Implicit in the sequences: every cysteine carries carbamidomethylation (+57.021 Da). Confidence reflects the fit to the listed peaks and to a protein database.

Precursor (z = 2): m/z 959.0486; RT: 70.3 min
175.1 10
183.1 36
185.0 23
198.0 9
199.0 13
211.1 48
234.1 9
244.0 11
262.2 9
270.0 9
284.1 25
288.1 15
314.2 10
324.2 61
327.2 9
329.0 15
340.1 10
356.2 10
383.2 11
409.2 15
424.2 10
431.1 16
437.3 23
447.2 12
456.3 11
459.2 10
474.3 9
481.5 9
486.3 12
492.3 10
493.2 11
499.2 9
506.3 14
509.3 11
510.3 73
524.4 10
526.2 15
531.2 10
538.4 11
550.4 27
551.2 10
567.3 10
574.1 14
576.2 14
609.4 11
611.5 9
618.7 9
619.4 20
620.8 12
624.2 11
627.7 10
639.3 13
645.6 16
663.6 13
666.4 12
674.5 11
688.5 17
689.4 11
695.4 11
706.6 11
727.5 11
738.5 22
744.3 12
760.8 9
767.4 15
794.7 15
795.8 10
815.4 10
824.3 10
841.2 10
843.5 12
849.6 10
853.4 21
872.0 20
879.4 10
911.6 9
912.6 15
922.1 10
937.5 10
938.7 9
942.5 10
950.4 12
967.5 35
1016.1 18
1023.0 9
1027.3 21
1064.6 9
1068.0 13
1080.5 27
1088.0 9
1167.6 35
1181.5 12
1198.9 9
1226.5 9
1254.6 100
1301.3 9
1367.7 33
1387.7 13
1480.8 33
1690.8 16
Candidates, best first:
1. LIPLLLSSLNDEVPEVR[Label:13C(6)15N(4)], probability 0.99
Mods: a heavy SILAC label on R17; Elemental formula: C80[13C]6H147N17[15N]4O27; Mass error: -1.6 ppm; Bonds covered: 14 of 16; Protein: Dynein axonemal assembly factor 5 (DNAAF5, Q86Y56); Residues: 286-302; Species: Homo sapiens; Measured neutral mass: 1916.083 Da; Residues whose order the peaks leave open: P14-E15
Peak labels:
1254.6	y11
510.3	y4
324.2	b3
967.5	y8
1167.6	y10
1367.7	y12
1480.8	y13
1080.5	y9
550.4	b5
284.1	y2
437.3	b4
185.0	y1
738.5	y6
853.4	y7
1690.8	y15
409.2	a4
609.4	y5
1064.6	b10

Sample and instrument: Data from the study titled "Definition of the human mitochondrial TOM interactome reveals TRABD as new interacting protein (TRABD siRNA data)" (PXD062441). Organism of origin: Homo sapiens. Sample details: strain: HEK293 Flp-In T-REx; material: whole cell lysate; medium: SILAC DMEM high glucose with 10% dialyzed FBS; time: 72 h after siRNA transfection; silac mix: TRABD siRNA versus non-targeting siRNA. Protein digestion was performed with trypsin. Acquired on Orbitrap Ascend with HCD. The fragment scans are low resolution (about ±0.5 m/z).